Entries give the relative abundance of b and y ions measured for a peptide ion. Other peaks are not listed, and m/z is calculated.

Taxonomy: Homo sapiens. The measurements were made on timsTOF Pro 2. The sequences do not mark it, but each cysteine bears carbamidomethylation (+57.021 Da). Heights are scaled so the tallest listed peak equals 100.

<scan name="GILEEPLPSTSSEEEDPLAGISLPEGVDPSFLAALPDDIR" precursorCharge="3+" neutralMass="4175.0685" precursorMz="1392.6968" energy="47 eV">
<ions>
<p mz="403.23" intensity="48" ann="y3"/>
<p mz="413.24" intensity="36" ann="b4"/>
<p mz="542.28" intensity="44" ann="b5"/>
<p mz="615.31" intensity="96" ann="y5"/>
<p mz="657.86" intensity="55" ann="y12 2+"/>
<p mz="728.39" intensity="36" ann="y6"/>
<p mz="752.42" intensity="54" ann="b7"/>
<p mz="793.41" intensity="76" ann="y15 2+"/>
<p mz="799.43" intensity="43" ann="y7"/>
<p mz="870.47" intensity="49" ann="y8"/>
<p mz="906.46" intensity="100" ann="y17 2+"/>
<p mz="936.50" intensity="28" ann="b9"/>
<p mz="963.00" intensity="85" ann="y18 2+"/>
<p mz="983.55" intensity="49" ann="y9"/>
<p mz="1006.52" intensity="18" ann="y19 2+"/>
<p mz="1091.57" intensity="43" ann="y21 2+"/>
<p mz="1130.62" intensity="45" ann="y10"/>
<p mz="1232.16" intensity="57" ann="y24 2+"/>
<p mz="1429.73" intensity="12" ann="y13"/>
</ions>
</scan>

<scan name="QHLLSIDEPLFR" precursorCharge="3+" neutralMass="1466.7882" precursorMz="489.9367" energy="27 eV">
<ions>
<p mz="322.19" intensity="38" ann="y2"/>
<p mz="379.21" intensity="79" ann="b3"/>
<p mz="435.27" intensity="37" ann="y3"/>
<p mz="445.24" intensity="52" ann="y7 2+"/>
<p mz="492.29" intensity="59" ann="b4"/>
<p mz="532.32" intensity="100" ann="y4"/>
<p mz="579.32" intensity="41" ann="b5"/>
<p mz="661.37" intensity="33" ann="y5"/>
<p mz="692.41" intensity="51" ann="b6"/>
<p mz="776.39" intensity="57" ann="y6"/>
<p mz="807.44" intensity="64" ann="b7"/>
<p mz="889.48" intensity="21" ann="y7"/>
<p mz="936.48" intensity="34" ann="b8"/>
<p mz="1089.59" intensity="16" ann="y9"/>
</ions>
</scan>

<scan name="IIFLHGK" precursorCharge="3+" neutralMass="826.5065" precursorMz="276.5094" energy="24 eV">
<ions>
<p mz="204.13" intensity="100" ann="y2"/>
<p mz="341.19" intensity="100" ann="y3"/>
<p mz="341.21" intensity="21" ann="b6 2+"/>
<p mz="454.28" intensity="83" ann="y4"/>
<p mz="601.35" intensity="86" ann="y5"/>
</ions>
</scan>

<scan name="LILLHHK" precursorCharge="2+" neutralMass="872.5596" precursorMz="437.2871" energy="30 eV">
<ions>
<p mz="340.26" intensity="16" ann="b3"/>
<p mz="421.23" intensity="16" ann="y3"/>
<p mz="534.31" intensity="100" ann="y4"/>
<p mz="590.40" intensity="21" ann="b5"/>
<p mz="647.40" intensity="55" ann="y5"/>
<p mz="727.46" intensity="30" ann="b6"/>
<p mz="760.48" intensity="15" ann="y6"/>
</ions>
</scan>

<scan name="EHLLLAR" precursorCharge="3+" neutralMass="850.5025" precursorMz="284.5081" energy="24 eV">
<ions>
<p mz="246.16" intensity="59" ann="y2"/>
<p mz="267.11" intensity="100" ann="b2"/>
<p mz="359.24" intensity="44" ann="y3"/>
<p mz="380.19" intensity="66" ann="b3"/>
<p mz="472.32" intensity="24" ann="y4"/>
<p mz="585.41" intensity="22" ann="y5"/>
</ions>
</scan>

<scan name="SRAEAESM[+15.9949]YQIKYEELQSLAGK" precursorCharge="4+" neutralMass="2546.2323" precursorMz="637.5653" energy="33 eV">
<ions>
<p mz="275.17" intensity="50" ann="y3"/>
<p mz="358.72" intensity="71" ann="y7 2+"/>
<p mz="388.26" intensity="32" ann="y4"/>
<p mz="439.69" intensity="43" ann="b8 2+"/>
<p mz="444.22" intensity="87" ann="b4"/>
<p mz="475.29" intensity="87" ann="y5"/>
<p mz="515.26" intensity="53" ann="b5"/>
<p mz="585.25" intensity="31" ann="b10 2+"/>
<p mz="603.35" intensity="50" ann="y6"/>
<p mz="633.34" intensity="84" ann="y11 2+"/>
<p mz="641.79" intensity="41" ann="b11 2+"/>
<p mz="644.30" intensity="60" ann="b6"/>
<p mz="689.88" intensity="35" ann="y12 2+"/>
<p mz="705.84" intensity="40" ann="b12 2+"/>
<p mz="716.43" intensity="44" ann="y7"/>
<p mz="731.33" intensity="100" ann="b7"/>
<p mz="753.91" intensity="39" ann="y13 2+"/>
<p mz="787.37" intensity="42" ann="b13 2+"/>
<p mz="835.44" intensity="37" ann="y14 2+"/>
<p mz="845.47" intensity="36" ann="y8"/>
<p mz="851.89" intensity="46" ann="b14 2+"/>
<p mz="878.37" intensity="95" ann="b8"/>
<p mz="908.96" intensity="36" ann="y15 2+"/>
<p mz="916.41" intensity="85" ann="b15 2+"/>
<p mz="952.48" intensity="32" ann="y16 2+"/>
<p mz="972.95" intensity="40" ann="b16 2+"/>
<p mz="974.52" intensity="30" ann="y9"/>
<p mz="1041.43" intensity="21" ann="b9"/>
<p mz="1137.58" intensity="17" ann="y10"/>
<p mz="1169.49" intensity="21" ann="b10"/>
<p mz="1265.67" intensity="9" ann="y11"/>
<p mz="1282.57" intensity="42" ann="b11"/>
</ions>
</scan>

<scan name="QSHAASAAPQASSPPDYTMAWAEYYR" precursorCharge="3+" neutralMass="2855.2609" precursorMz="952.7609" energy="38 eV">
<ions>
<p mz="338.18" intensity="53" ann="y2"/>
<p mz="424.19" intensity="29" ann="b4"/>
<p mz="501.25" intensity="49" ann="y3"/>
<p mz="510.75" intensity="54" ann="b11 2+"/>
<p mz="545.24" intensity="10" ann="y8 2+"/>
<p mz="554.26" intensity="47" ann="b12 2+"/>
<p mz="630.29" intensity="43" ann="y4"/>
<p mz="653.30" intensity="53" ann="b7"/>
<p mz="701.33" intensity="50" ann="y5"/>
<p mz="724.34" intensity="33" ann="b8"/>
<p mz="831.87" intensity="100" ann="y13 2+"/>
<p mz="833.88" intensity="61" ann="b17 2+"/>
<p mz="875.38" intensity="53" ann="y14 2+"/>
<p mz="884.40" intensity="5" ann="b18 2+"/>
<p mz="887.40" intensity="31" ann="y6"/>
<p mz="918.90" intensity="71" ann="y15 2+"/>
<p mz="949.45" intensity="24" ann="b10"/>
<p mz="949.92" intensity="25" ann="b19 2+"/>
<p mz="958.44" intensity="29" ann="y7"/>
<p mz="1020.49" intensity="20" ann="b11"/>
<p mz="1089.48" intensity="41" ann="y8"/>
<p mz="1107.52" intensity="36" ann="b12"/>
<p mz="1114.00" intensity="39" ann="b22 2+"/>
<p mz="1178.52" intensity="68" ann="b23 2+"/>
<p mz="1181.53" intensity="29" ann="y21 2+"/>
<p mz="1194.55" intensity="35" ann="b13"/>
</ions>
</scan>

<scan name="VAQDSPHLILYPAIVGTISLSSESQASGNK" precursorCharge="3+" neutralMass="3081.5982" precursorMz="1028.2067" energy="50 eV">
<ions>
<p mz="318.18" intensity="48" ann="y3"/>
<p mz="405.21" intensity="44" ann="y4"/>
<p mz="476.25" intensity="67" ann="y5"/>
<p mz="598.28" intensity="64" ann="b6"/>
<p mz="604.30" intensity="100" ann="y6"/>
<p mz="619.33" intensity="45" ann="b11 2+"/>
<p mz="667.86" intensity="43" ann="b12 2+"/>
<p mz="691.34" intensity="59" ann="y7"/>
<p mz="703.38" intensity="84" ann="b13 2+"/>
<p mz="735.34" intensity="38" ann="b7"/>
<p mz="759.92" intensity="65" ann="b14 2+"/>
<p mz="782.89" intensity="6" ann="y16 2+"/>
<p mz="809.45" intensity="64" ann="b15 2+"/>
<p mz="820.38" intensity="36" ann="y8"/>
<p mz="837.96" intensity="91" ann="b16 2+"/>
<p mz="839.44" intensity="68" ann="y17 2+"/>
<p mz="848.43" intensity="41" ann="b8"/>
<p mz="888.49" intensity="57" ann="b17 2+"/>
<p mz="907.41" intensity="16" ann="y9"/>
<p mz="923.48" intensity="70" ann="y19 2+"/>
<p mz="961.51" intensity="30" ann="b9"/>
<p mz="988.55" intensity="62" ann="b19 2+"/>
<p mz="994.44" intensity="57" ann="y10"/>
<p mz="1074.59" intensity="28" ann="b10"/>
<p mz="1107.53" intensity="13" ann="y11"/>
<p mz="1194.56" intensity="58" ann="y12"/>
<p mz="1237.66" intensity="55" ann="b11"/>
<p mz="1307.64" intensity="62" ann="y13"/>
<p mz="1405.75" intensity="36" ann="b13"/>
<p mz="1408.69" intensity="45" ann="y14"/>
<p mz="1465.71" intensity="24" ann="y15"/>
<p mz="1468.75" intensity="36" ann="b29 2+"/>
<p mz="1518.83" intensity="32" ann="b14"/>
</ions>
</scan>

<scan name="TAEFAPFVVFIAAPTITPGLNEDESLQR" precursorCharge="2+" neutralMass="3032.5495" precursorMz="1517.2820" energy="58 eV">
<ions>
<p mz="764.36" intensity="77" ann="b7"/>
<p mz="863.43" intensity="82" ann="b8"/>
<p mz="962.50" intensity="53" ann="b9"/>
<p mz="1109.57" intensity="9" ann="b10"/>
<p mz="1222.65" intensity="48" ann="b11"/>
<p mz="1257.61" intensity="69" ann="y11"/>
<p mz="1293.69" intensity="11" ann="b12"/>
<p mz="1358.65" intensity="100" ann="y12"/>
<p mz="1364.72" intensity="83" ann="b13"/>
<p mz="1461.78" intensity="9" ann="b14"/>
</ions>
</scan>

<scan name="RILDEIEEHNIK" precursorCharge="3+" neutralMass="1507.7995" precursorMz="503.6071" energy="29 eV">
<ions>
<p mz="270.19" intensity="52" ann="b2"/>
<p mz="374.24" intensity="27" ann="y3"/>
<p mz="383.28" intensity="62" ann="b3"/>
<p mz="385.20" intensity="63" ann="y6 2+"/>
<p mz="441.74" intensity="60" ann="y7 2+"/>
<p mz="498.30" intensity="51" ann="b4"/>
<p mz="511.30" intensity="56" ann="y4"/>
<p mz="568.29" intensity="58" ann="b9 2+"/>
<p mz="625.31" intensity="73" ann="b10 2+"/>
<p mz="627.35" intensity="100" ann="b5"/>
<p mz="640.34" intensity="39" ann="y5"/>
<p mz="681.85" intensity="52" ann="b11 2+"/>
<p mz="740.43" intensity="55" ann="b6"/>
<p mz="769.38" intensity="51" ann="y6"/>
<p mz="869.47" intensity="38" ann="b7"/>
<p mz="882.47" intensity="36" ann="y7"/>
<p mz="998.52" intensity="12" ann="b8"/>
<p mz="1011.51" intensity="33" ann="y8"/>
<p mz="1126.54" intensity="6" ann="y9"/>
<p mz="1135.57" intensity="5" ann="b9"/>
</ions>
</scan>

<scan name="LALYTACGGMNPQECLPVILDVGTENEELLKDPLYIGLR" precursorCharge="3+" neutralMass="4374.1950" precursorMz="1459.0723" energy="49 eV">
<ions>
<p mz="345.22" intensity="91" ann="y3"/>
<p mz="461.28" intensity="55" ann="b4"/>
<p mz="562.32" intensity="84" ann="b5"/>
<p mz="633.36" intensity="50" ann="b6"/>
<p mz="793.39" intensity="59" ann="b7"/>
<p mz="831.51" intensity="72" ann="y7"/>
<p mz="850.41" intensity="44" ann="b8"/>
<p mz="907.43" intensity="75" ann="b9"/>
<p mz="980.52" intensity="62" ann="y17 2+"/>
<p mz="1038.47" intensity="46" ann="b10"/>
<p mz="1074.63" intensity="45" ann="y9"/>
<p mz="1087.57" intensity="45" ann="y19 2+"/>
<p mz="1152.52" intensity="47" ann="b11"/>
<p mz="1187.71" intensity="33" ann="y10"/>
<p mz="1200.65" intensity="77" ann="y21 2+"/>
<p mz="1298.72" intensity="100" ann="y23 2+"/>
<p mz="1355.26" intensity="60" ann="y24 2+"/>
</ions>
</scan>